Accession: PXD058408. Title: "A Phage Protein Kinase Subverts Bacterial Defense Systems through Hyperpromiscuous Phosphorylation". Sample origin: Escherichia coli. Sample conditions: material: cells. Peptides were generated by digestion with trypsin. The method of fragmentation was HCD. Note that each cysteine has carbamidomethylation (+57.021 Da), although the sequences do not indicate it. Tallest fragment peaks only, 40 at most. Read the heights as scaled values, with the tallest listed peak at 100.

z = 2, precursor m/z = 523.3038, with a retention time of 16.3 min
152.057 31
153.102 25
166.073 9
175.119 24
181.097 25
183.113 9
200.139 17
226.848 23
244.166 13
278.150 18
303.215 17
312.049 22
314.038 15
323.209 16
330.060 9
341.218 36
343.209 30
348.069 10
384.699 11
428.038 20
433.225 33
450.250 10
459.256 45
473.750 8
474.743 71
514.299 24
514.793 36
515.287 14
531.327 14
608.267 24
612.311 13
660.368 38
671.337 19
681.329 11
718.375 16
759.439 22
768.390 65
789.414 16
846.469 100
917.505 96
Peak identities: 183.113 -> b2-NH3 | 200.139 -> b2 | 303.215 -> y2 | 450.250 -> b8^2 | 459.256 -> y8^2 | 514.299 -> precursor-H2O^2 | 514.793 -> precursor-NH3^2 | 515.287 -> b5 | 531.327 -> y4 | 660.368 -> y5 | 759.439 -> y6 | 846.469 -> y7 | 917.505 -> y8
Call: KASVEIDRK
Confidence: 0.99
Elemental formula: C44H80N14O15 | Calculated mass: 1044.5928 Da | Precursor mass error: +0.3 ppm | Cleavages seen: 7 of 8 | Taxon: Escherichia coli